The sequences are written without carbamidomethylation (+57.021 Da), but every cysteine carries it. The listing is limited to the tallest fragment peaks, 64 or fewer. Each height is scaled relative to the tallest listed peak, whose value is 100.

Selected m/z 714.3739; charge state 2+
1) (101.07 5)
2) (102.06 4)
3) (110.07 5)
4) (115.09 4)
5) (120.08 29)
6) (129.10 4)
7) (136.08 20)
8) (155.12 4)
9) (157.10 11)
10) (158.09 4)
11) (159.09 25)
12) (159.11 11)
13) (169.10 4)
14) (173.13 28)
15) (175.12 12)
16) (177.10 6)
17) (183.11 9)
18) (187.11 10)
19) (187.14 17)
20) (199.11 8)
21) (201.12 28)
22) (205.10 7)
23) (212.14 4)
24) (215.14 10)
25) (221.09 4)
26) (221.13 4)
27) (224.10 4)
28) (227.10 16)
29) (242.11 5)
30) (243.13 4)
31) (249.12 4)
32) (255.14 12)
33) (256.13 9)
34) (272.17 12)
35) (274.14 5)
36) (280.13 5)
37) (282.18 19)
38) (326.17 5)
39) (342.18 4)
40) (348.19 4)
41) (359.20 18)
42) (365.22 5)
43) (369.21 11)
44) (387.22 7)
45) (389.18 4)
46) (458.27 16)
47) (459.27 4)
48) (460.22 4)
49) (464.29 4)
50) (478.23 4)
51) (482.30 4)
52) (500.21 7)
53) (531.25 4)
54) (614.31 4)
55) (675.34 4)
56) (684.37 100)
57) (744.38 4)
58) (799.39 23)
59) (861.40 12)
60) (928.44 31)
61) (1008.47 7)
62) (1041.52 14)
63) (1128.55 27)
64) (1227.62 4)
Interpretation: LSVSLEDPEVSPR
Certainty: 99%
PTMs: none | Precursor mass error: +2.0 ppm | Source protein: NADH dehydrogenase [ubiquinone] 1 beta subcomplex subunit 7 (Bm1_55795, A0A0K0J8J6) | Protein positions: 5-17 | Protein's organism: Brugia malayi | Stretches of unproven order: L1-S2, P8-E9
Peak assignments: 102.06 Imm-E, 158.09 y1-NH3, 159.11 internal SV-CO, 169.10 internal SV-H2O, 173.13 a2, 175.12 y1, 183.11 b2-H2O, 187.11 internal SV, 199.11 internal PE-CO, 201.12 b2, 215.14 internal LE-CO, 227.10 internal PE, 243.13 internal LE, 255.14 y2-NH3, 256.13 internal SVS-H2O, 272.17 y2, 274.14 internal SVS, 282.18 b3-H2O, 326.17 internal PEV, 342.18 y3-NH3, 359.20 y3, 369.21 b4-H2O, 387.22 b4, 458.27 y4, 482.30 b5-H2O, 614.31 y11 2+, 684.37 y6, 744.38 b7, 799.39 y7, 928.44 y8, 1041.52 y9, 1128.55 y10, 1227.62 y11

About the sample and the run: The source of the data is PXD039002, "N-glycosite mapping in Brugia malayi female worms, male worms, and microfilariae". This sample is of Brugia malayi origin. Sample details: material: microfilariae; time: microfilariae; treatment: PNGase F deglycosylation in 18O water; extract: total tryptic peptides (no enrichment). Enzymatic digestion was performed using trypsin. MS2 spectra: HCD, acquired on Q Exactive.